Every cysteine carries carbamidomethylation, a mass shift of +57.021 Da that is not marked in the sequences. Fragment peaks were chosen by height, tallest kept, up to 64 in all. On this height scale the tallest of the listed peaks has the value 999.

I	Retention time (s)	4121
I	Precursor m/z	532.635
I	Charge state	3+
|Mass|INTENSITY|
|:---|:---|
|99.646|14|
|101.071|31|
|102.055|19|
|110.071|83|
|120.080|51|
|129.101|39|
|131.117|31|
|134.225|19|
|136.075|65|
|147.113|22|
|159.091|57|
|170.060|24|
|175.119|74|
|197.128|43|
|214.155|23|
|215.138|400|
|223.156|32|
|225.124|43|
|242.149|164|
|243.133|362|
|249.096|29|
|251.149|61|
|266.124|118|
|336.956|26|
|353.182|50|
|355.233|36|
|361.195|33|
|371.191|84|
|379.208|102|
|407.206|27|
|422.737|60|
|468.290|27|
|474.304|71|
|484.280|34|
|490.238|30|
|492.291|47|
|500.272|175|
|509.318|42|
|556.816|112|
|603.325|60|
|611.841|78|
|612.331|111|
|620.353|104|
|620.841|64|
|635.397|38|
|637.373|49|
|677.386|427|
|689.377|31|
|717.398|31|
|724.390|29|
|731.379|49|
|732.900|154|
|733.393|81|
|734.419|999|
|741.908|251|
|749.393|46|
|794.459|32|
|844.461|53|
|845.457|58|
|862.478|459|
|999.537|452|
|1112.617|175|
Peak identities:
175.12	y1
474.30	y4
637.37	y5
999.54	y8
500.27	y8^2
1112.62	y9
556.82	y9^2
620.84	y10^2
677.39	y11^2
741.91	y12^2
243.13	b2
484.28	b4
734.42	b6
862.48	b7
611.84	y10-18^2
612.33	y10-17^2
732.90	y12-18^2
733.39	y12-17^2
225.12	b2-18
717.40	b6-17
844.46	b7-18
845.46	b7-17
422.74	b7-18^2
215.14	a2
214.16	int(IQ-28)
223.16	int(IH-28)
242.15	int(IQ)
251.15	int(IH)
266.12	int(HQ)
353.18	int(EIQ-18)
355.23	int(IQI)
371.19	int(EIQ)
379.21	int(QIH)
492.29	int(IQIH)
101.07	immonium Q
102.06	immonium E
110.07	immonium H
136.08	immonium Y
Putative peptide: IEIQIHQPYSVLR
Probability correct: 0.99
Mods: none
Bonds covered: 10 of 12
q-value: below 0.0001
Organism: Toxoplasma gondii
Measured neutral mass: 1594.883 Da
Residues whose order the peaks leave open: S10-L12

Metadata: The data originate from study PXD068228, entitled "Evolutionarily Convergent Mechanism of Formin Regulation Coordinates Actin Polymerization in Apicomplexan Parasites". The material is from Toxoplasma gondii ME49. Enzyme: trypsin. MS instrument: Orbitrap Eclipse.